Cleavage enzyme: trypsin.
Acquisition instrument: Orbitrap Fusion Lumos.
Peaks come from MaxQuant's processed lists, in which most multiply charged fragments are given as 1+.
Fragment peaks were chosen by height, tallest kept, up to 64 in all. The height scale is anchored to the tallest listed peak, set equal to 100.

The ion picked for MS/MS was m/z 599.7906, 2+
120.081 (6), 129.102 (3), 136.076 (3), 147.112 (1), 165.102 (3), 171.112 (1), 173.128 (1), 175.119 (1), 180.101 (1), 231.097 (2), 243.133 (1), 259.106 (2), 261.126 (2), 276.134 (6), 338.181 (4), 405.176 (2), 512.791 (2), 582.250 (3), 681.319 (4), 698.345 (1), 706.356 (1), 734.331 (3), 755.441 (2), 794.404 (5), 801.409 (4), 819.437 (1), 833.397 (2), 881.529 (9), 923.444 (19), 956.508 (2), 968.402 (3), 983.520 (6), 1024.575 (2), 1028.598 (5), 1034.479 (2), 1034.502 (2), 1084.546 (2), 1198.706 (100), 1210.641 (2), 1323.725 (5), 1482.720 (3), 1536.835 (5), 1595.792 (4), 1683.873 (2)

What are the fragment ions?
F immonium (120.081); Y immonium (136.076); y1 (175.119); b2-NH3 (259.106); b2 (276.134); y2 (338.181); b3 (405.176); y4 (582.250); y5 (681.319); y6 (794.404); y7 (923.444); y8-NH3 (1034.479)

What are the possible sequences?
FQELVEDYR
Assignment confidence: firm, 99%